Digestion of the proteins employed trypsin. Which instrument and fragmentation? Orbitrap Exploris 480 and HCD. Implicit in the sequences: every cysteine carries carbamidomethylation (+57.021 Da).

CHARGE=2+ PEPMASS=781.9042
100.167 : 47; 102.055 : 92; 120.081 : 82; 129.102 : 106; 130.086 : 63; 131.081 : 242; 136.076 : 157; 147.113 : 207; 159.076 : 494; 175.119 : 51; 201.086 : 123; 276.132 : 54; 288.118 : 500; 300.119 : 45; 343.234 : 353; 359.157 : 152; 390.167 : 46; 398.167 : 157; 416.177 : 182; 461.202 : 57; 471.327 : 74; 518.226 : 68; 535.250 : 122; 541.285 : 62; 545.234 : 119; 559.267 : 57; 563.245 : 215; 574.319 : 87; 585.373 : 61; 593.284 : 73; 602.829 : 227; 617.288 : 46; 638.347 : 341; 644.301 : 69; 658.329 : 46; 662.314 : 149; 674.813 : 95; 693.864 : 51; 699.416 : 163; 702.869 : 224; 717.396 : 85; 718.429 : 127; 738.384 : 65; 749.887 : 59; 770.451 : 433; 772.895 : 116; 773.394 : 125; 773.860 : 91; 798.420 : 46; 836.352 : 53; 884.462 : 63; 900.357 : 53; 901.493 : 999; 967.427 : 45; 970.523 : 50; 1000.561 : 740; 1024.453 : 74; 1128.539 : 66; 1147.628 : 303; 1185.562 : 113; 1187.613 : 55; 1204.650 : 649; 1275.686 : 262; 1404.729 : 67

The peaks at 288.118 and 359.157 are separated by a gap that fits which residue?
Measured gap 71.039 versus residue mass 71.037: a match to alanine (A).

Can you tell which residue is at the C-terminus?
Residue: lysine (K).

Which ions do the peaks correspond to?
{"y_1 +K": 147.113, "y_3 +PV": 343.234, "y_4 +K": 471.327, "y_5 +N": 585.373, "y_6 +N": 699.416, "y_7 +A": 770.451, "y_8 +M": 901.493, "y_9 +V": 1000.561, "y_10 +F": 1147.628, "y_10++": 574.319, "y_11 +G": 1204.650, "y_11++": 602.829, "y_12 +A": 1275.686, "y_12++": 638.347, "y_13 +E": 1404.729, "y_13++": 702.869, "y_14++ +A": 738.384, "b_2 +SA": 159.076, "b_3 +E": 288.118, "b_4 +A": 359.157, "b_5 +G": 416.177, "b_6 +F": 563.245, "b_7 +V": 662.314, "y_1-H2O": 129.102, "y_1-NH3": 130.086, "y_8-NH3": 884.462, "y_11-NH3": 1187.613, "y_13-H2O++": 693.864, "b_5-H2O": 398.167, "b_6-H2O": 545.234, "b_7-H2O": 644.301, "a_2": 131.081, "a_6": 535.250, "precursor-H2O++": 772.895, "precursor-NH3++": 773.394, "internal-AE": 201.086, "internal-AGF": 276.132, "imm. E": 102.055, "imm. F": 120.081}

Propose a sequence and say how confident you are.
{"SAEAGFVMANNKPVK": "confident, 99%"}

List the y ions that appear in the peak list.
y1, y3, y4, y5, y6, y7, y8, y9, y10, y11, y12, y13 and y14.

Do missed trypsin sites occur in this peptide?
There are none.

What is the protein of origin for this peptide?
Pseudouridine synthase (rluD_2, A0A6N2X5P9, Bacteroides intestinalis), residues 63 to 77; the same sequence is also encoded elsewhere (other genes: 6).

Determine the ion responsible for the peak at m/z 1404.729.
m/z 1404.729 is labelled y_13, which refers to the last 13 residues (EAGFVMANNKPVK), charge 1+.